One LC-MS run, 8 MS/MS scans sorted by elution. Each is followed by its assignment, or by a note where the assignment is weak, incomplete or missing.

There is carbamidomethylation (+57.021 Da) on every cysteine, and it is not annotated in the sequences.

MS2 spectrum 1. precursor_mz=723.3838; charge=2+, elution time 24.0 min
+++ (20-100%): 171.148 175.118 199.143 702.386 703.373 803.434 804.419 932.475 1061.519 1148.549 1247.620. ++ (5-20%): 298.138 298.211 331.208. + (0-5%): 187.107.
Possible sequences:
* VVVSEQ[+0.9840]TGSVQGVR [60%]
* VVVSEQTGSVQ[+0.9840]GVR [35%]
Peak assignments under the best match: 171.148: a(2) | 175.118: y(1) | 187.107: internal VS | 199.143: b(2) | 298.211: b(3) | 331.208: y(3) | 702.386: y(7) | 803.434: y(8) | 932.475: y(9) | 1061.519: y(10) | 1148.549: y(11) | 1247.620: y(12)

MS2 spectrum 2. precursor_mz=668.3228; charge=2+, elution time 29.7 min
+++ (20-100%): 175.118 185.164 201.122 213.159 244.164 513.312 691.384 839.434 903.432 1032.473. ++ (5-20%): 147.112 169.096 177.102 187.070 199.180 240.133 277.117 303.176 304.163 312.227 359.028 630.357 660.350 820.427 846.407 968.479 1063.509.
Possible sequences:
* VGFEGGQ[+0.9840]M[+15.9949]PLQR [95%]
Error: +1.6 ppm
Backbone bonds with an ion: 7 of 11
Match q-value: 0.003
Order not shown by the fragments: V1-F3, G6-Q7, P9-L10
Peak assignments: 175.118: y(1) | 187.070: internal EG | 277.117: internal FE | 303.176: y(2) | 304.163: b(3) | 513.312: y(4) | 660.350: y(5) | 839.434: y(8)-CH4SO | 846.407: y(7) | 903.432: y(8) | 968.479: y(9)-CH4SO | 1032.473: y(9)

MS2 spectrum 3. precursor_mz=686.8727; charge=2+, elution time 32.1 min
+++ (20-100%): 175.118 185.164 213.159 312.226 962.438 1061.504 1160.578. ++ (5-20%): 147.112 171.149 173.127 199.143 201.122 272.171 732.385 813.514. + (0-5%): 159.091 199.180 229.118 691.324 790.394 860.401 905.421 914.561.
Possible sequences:
* VIVVGDVETN[+0.9840]QAK [50%]
* VIVVGDVETNQ[+0.9840]AK [45%]
Peak assignments under the best match: 147.112: y(1) | 171.149: internal VV-CO | 185.164: a(2) | 199.143: internal VV | 201.122: y(2)-NH3 | 213.159: b(2) | 229.118: internal VE | 312.226: b(3) | 691.324: y(6) | 790.394: y(7) | 905.421: y(8) | 962.438: y(9) | 1061.504: y(10) | 1160.578: y(11)

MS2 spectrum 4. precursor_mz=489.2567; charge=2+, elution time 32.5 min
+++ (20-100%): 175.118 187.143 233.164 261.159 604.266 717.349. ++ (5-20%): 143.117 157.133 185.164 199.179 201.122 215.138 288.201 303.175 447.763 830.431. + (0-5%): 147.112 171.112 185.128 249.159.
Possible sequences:
* FLIN[+0.9840]GEQR [85%]
* other [15%]
Error: +1.1 ppm
Backbone bonds with an ion: 5 of 7
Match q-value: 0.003
Order not shown by the fragments: N4-E6
Peak assignments: 175.118: y(1) | 233.164: a(2) | 261.159: b(2) | 303.175: y(2) | 604.266: y(5) | 717.349: y(6) | 830.431: y(7)

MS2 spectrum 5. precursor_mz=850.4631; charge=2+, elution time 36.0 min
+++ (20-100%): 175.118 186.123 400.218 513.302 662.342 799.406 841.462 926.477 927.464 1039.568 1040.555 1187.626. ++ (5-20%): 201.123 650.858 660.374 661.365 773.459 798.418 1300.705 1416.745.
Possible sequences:
* VGKDLFIQHGLTTN[+0.9840]R [90%]
* VGKDLFIQ[+0.9840]HGLTTNR [5%]
Error: +3.7 ppm
Backbone bonds with an ion: 7 of 14
Order not shown by the fragments: V1-D4, G10-N14
Peak assignments under the best match: 175.118: y(1) | 186.123: internal GK | 400.218: b(4) | 513.302: b(5) | 650.858: y(11)^2 | 660.374: b(6) | 662.342: y(6) | 773.459: b(7) | 799.406: y(7) | 841.462: p-H2O^2 | 927.464: y(8) | 1040.555: y(9) | 1187.626: y(10) | 1300.705: y(11)

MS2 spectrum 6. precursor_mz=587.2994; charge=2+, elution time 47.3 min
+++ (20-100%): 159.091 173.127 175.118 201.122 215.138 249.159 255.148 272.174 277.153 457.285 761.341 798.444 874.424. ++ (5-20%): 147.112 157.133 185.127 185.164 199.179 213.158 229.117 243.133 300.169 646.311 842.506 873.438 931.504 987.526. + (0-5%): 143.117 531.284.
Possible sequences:
* WILDN[+0.9840]VEGAR [98%]
Error: +1.4 ppm
Backbone bonds with an ion: 5 of 9
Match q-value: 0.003
Order not shown by the fragments: W1-I2, V6-A9
Peak assignments: 159.091: Imm-W | 175.118: y(1) | 201.122: internal LD-CO | 229.117: internal LD | 272.174: a(2) | 300.169: b(2) | 531.284: y(5) | 646.311: y(6) | 761.341: y(7) | 874.424: y(8)

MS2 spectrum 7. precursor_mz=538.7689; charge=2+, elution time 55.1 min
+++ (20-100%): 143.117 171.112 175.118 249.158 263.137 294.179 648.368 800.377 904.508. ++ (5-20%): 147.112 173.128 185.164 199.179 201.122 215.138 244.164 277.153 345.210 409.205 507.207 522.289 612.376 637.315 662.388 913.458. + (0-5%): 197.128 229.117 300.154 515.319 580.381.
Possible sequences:
* YLYN[+0.9840]LDFK [99%]
Error: +0.6 ppm
Backbone bonds with an ion: 7 of 7
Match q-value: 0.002
Order not shown by the fragments: none
Peak assignments: 147.112: y(1) | 201.122: internal N[+0.9840]L-CO | 229.117: internal N[+0.9840]L | 249.158: a(2) | 277.153: b(2) | 294.179: y(2) | 409.205: y(3) | 507.207: internal YN[+0.9840]LD | 522.289: y(4) | 637.315: y(5) | 800.377: y(6) | 913.458: y(7)

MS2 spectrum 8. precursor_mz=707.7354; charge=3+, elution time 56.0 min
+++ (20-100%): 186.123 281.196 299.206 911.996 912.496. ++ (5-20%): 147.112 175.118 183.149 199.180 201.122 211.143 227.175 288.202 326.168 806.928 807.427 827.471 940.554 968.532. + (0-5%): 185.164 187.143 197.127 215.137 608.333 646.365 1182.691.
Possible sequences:
* GKLPIN[+0.9840]SEVEILGIREPQK [80%]
* other [20%]
Peak assignments: 147.112: y(1) | 183.149: internal LP-CO | 186.123: b(2) | 199.180: internal IL-CO | 211.143: internal LP | 227.175: internal IL | 281.196: b(3)-H2O | 299.206: b(3) | 326.168: internal PIN[+0.9840] | 608.333: y(16)^3 | 806.928: y(14)^2 | 807.427: y(14)^2 isotope | 827.471: y(7) | 911.996: y(16)^2 | 912.496: y(16)^2 isotope | 940.554: y(8) | 968.532: y(17)^2 | 1182.691: y(10)

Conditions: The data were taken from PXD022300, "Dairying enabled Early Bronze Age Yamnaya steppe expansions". Ancient dental calculus from individuals of the western Eurasian steppe, from the Eneolithic to the Late Bronze Age, was analysed by shotgun palaeoproteomics. The aim was to detect dietary milk proteins and their animal source, and to test whether dairying began at the start of the Early Bronze Age. Each run is one individual's calculus extract. Sample conditions: organism: Homo sapiens; material: dental calculus (ancient). The protein sample was treated with trypsin for digestion. Instrument for these spectra: Q Exactive HF.